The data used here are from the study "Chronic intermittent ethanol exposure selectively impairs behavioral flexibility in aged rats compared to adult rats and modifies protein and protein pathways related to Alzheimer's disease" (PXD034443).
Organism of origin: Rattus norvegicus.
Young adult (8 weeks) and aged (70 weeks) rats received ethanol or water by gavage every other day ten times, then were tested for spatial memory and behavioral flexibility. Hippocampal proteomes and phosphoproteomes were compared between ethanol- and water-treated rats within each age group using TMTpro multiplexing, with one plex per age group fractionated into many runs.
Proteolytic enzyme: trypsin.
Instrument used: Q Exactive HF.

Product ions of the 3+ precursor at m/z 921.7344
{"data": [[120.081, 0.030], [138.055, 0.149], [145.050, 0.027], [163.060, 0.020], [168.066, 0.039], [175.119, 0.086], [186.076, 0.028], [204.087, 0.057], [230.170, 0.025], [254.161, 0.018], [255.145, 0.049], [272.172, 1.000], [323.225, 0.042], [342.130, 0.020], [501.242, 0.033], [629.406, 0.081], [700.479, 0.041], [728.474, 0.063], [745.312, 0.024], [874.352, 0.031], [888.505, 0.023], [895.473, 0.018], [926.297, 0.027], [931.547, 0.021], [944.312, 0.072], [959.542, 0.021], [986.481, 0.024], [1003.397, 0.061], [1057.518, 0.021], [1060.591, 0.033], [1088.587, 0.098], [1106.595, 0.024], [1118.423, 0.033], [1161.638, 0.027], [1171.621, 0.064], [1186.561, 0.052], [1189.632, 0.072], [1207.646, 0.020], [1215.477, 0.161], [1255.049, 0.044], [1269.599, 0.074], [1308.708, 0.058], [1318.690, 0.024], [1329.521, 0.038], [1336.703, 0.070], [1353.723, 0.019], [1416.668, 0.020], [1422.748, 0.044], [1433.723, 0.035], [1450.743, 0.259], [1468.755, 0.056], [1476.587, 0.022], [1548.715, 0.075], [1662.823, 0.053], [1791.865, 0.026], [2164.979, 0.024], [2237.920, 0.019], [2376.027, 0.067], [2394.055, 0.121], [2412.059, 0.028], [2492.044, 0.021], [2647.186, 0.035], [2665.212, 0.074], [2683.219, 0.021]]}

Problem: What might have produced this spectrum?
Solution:
1. (+304.21)-RVS(+79.97)VC(+57.02)AETFNPDEEEDNDPR, 99%

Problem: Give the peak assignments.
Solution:
mz,ion
272.172,y2
1450.743,b10-98
1215.477,y10
2394.055,b18-98
1088.587,b7-98
175.119,y1
629.406,b3-98
1548.715,b10
1269.599,b8-18
1189.632,b8-98
1336.703,b9-98
728.474,b4-98
1003.397,y8
1662.823,b12-98
1186.561,b7
255.145,y2-17
1329.521,y11
501.242,y4
1118.423,y9
874.352,y7
120.081,F immonium
1791.865,b13-98
986.481,b5
2164.979,b16-98
745.312,y6
888.505,b5-98
1476.587,y12
959.542,b6-98
1057.518,b6
2492.044,b18
1416.668,b9-18
342.130,int PDE
254.161,y2-18